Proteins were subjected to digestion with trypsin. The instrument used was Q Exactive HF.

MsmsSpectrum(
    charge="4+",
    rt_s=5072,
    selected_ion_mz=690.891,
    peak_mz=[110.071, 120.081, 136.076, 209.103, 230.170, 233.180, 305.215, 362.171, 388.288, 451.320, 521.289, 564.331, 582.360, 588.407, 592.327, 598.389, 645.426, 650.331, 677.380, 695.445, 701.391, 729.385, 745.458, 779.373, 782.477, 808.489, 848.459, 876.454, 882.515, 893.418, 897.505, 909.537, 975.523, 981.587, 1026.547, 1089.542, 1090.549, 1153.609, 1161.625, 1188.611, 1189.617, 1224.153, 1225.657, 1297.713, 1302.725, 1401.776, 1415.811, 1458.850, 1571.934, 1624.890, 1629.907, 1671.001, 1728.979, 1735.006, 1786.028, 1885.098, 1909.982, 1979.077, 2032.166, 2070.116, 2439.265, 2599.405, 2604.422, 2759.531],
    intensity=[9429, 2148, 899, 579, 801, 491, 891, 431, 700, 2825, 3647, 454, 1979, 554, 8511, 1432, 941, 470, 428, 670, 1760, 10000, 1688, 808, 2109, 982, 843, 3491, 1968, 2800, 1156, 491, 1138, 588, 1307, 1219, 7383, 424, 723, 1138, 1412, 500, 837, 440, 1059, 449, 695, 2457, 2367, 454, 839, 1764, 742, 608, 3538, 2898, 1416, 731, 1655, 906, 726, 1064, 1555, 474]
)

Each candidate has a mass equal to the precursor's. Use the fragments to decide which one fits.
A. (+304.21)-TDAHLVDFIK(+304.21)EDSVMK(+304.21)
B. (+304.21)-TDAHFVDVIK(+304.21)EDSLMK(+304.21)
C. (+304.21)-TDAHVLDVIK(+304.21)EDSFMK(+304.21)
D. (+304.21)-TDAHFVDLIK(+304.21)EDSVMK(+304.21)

B
b and y ion matches: 6 for A, 21 for B, 6 for C and 12 for D.

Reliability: firm, 99%
Ions assigned: 110.071 imm. H | 120.081 imm. F | 209.103 internal-AH | 305.215 tag ion | 362.171 internal-FVD | 451.320 y1+ | 521.289 b2+ | 564.331 a3+ | 582.360 y2+ | 592.327 b3+ | 677.380 internal-K(+304.21)ED | 695.445 y3+ | 701.391 a4+ | 729.385 b4+ | 782.477 y4+ | 848.459 a5+ | 876.454 b5+ | 897.505 y5+ | 975.523 b6+ | 1026.547 y6+ | 1090.549 b7+ | 1161.625 a8+ | 1189.617 b8+ | 1458.850 y7+ | 1571.934 y8+ | 1671.001 y9+ | 1735.006 b10+ | 1786.028 y10+ | 1885.098 y11+ | 1979.077 b12+ | 2032.166 y12+